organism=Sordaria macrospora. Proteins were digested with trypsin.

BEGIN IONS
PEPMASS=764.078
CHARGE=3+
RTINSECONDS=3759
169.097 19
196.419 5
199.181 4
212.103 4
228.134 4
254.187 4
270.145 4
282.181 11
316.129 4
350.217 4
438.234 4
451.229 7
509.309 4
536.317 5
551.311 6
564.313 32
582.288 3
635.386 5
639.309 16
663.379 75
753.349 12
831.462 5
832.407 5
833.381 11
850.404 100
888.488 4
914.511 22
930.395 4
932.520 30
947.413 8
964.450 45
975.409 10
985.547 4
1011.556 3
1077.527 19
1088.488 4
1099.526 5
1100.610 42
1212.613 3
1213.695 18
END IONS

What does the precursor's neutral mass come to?
2289.212 Da = 3 × (m/z − 1.00728).

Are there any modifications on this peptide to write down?
No.

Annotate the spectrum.
582.288 y5, 639.309 y6 +G, 753.349 y7 +N, 850.404 y8 +P, 964.450 y9 +N, 1077.527 y10 +I, 451.229 b4, 564.313 b5 +L, 663.379 b6 +V, 831.462 b8 +PA, 932.520 b9 +T, 1100.610 b11 +PA, 1213.695 b12 +I, 833.381 y8-NH3, 947.413 y9-NH3, 914.511 b9-H2O, 1011.556 b10-H2O, 536.317 a5, 635.386 a6, 169.097 int. PA, 212.103 int. NP, 228.134 int. IN, 270.145 int. PAT, 282.181 int. PAI, 350.217 int. VHL, 438.234 int. PATPA, 509.309 int. PAIIN

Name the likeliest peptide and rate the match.
VDVHLVPATPAIINPNGGTNYK
Reliability: 0.99

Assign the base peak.
m/z 850.404 is y8: the last 8 residues (PNGGTNYK), charge 1+.

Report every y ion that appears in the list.
y5, y6, y7, y8, y9 and y10.

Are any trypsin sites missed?
It has none.

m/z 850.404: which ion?
The ion y8 gives the peak at m/z 850.404; it corresponds to the last 8 residues (PNGGTNYK), charge 1+.